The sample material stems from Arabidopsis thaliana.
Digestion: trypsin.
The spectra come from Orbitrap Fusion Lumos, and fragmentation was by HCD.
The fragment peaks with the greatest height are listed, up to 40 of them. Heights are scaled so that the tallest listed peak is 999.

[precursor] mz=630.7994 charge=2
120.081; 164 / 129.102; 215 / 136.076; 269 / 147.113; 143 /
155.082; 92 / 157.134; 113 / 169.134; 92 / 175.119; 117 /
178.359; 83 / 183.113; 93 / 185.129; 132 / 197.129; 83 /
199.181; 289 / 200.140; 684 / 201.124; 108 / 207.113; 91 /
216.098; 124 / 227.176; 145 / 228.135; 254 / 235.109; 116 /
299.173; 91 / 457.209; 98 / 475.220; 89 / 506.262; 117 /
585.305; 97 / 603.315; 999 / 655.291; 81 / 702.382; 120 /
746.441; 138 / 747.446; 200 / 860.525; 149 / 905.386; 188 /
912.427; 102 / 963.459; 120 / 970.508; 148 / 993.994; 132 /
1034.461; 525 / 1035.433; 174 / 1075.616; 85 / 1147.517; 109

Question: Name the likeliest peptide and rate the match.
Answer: ILESYMEGYR
Confidence in the match: confident, 99%

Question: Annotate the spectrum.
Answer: {"136.076": "imm(Y)", "175.119": "y(1)", "199.181": "a(2)", "227.176": "b(2)", "655.291": "y(5)", "905.386": "y(7)", "1147.517": "y(9)"}

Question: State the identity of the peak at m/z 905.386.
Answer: What appears at m/z 905.386 is y(7), namely the last 7 residues (SYMEGYR), charge 1+.

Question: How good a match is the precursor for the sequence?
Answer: The theoretical value, m/z 630.8001, yields a relative error of -1.1 ppm.